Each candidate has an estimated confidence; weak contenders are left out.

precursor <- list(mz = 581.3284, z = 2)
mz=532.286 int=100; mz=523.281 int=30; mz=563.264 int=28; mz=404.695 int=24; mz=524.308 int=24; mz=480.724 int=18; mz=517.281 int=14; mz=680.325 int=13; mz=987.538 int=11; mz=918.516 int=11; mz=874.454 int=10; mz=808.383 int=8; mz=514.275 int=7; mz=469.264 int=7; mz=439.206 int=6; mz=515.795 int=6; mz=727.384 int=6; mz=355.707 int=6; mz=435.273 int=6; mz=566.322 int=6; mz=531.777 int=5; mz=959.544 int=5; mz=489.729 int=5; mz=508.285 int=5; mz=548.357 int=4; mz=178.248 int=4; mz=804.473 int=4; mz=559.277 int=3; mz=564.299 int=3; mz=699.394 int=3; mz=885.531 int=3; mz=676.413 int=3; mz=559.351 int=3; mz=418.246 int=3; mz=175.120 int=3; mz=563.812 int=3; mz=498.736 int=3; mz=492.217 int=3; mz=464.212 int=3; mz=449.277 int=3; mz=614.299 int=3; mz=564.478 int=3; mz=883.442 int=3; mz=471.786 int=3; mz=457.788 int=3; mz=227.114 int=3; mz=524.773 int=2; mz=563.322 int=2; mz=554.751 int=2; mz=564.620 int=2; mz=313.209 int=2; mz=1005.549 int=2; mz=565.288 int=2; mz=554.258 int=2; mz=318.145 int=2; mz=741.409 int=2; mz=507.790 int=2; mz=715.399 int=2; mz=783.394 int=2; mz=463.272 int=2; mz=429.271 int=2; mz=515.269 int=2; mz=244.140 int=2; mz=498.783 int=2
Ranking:
#1 SRNQQIFLR, 0.90
Modifications: none; Error: +0.7 ppm; Explained intensity: 16%; Bonds covered: 7 of 8; Species: Homo sapiens; Residues whose order the peaks leave open: S1-R2
Ions assigned: 175.12 is y1 | 435.27 is y3 | 548.36 is y4 | 676.41 is y5 | 804.47 is y6 | 918.52 is y7 | 244.14 is b2 | 614.30 is b5 | 727.38 is b6 | 874.45 is b7 | 987.54 is b8 | 418.25 is y3-NH3 | 227.11 is b2-NH3 | 699.39 is a6 | 959.54 is a8

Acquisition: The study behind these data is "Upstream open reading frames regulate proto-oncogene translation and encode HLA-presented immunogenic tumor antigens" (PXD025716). Source organism: Homo sapiens. The sample: material: CD34-enriched hematopoietic progenitor cells from mobilized blood; clinical group: benign (no hematological malignancy); extract: HLA class I peptides (W6/32 immunoaffinity); method: nano-LC-MS/MS, Orbitrap Fusion Lumos, CID, positive. Digestion protocol: none (no protease). Method used for fragmentation: CID.